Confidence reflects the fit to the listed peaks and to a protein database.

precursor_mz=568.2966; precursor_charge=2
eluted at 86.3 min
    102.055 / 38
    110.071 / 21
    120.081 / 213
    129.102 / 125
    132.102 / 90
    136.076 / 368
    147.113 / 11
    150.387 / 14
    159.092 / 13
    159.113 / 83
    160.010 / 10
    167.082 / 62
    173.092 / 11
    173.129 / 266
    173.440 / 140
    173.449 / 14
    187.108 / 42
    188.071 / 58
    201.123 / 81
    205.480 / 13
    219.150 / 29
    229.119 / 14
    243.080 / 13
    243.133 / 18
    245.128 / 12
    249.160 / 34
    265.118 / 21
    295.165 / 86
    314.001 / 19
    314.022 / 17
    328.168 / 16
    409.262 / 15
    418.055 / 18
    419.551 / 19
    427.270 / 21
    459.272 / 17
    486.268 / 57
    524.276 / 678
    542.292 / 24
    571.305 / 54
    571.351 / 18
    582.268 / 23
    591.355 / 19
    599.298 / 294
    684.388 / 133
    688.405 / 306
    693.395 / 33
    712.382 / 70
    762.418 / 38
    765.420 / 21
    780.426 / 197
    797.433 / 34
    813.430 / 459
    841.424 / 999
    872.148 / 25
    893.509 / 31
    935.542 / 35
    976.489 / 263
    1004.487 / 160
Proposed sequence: [Gln->pyro-Glu]-QMISRIEYI
Probability correct: 99%
Elemental formula: C51H82N12O15S; Calculated mass: 1134.5743 Da; Precursor mass error: +3.8 ppm; Intensity explained: 63%; Bonds covered: 7 of 8; Observed mass: 1134.579 Da; Order not fixed by the main ion series: Q1-M2
Fragment assignments:
immonium E 102.055
y1 132.102
immonium Y 136.076
int. IS-CO 173.129
int. IS 201.123
b2 243.080
int. IE 243.133
y2 295.165
a3 328.168
int. SRIE 486.268
a5 571.305
b5-NH3 582.268
b5 599.298
a6 684.388
y5 693.395
b6 712.382
y6-H2O 762.418
y6 780.426
a7 813.430
b7 841.424
y7 893.509
a8 976.489
b8 1004.487

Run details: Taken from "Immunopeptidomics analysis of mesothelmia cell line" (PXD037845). Organism of origin: Homo sapiens. Protease digestion: not performed. The mass spectrometer used for acquisition was Orbitrap Fusion.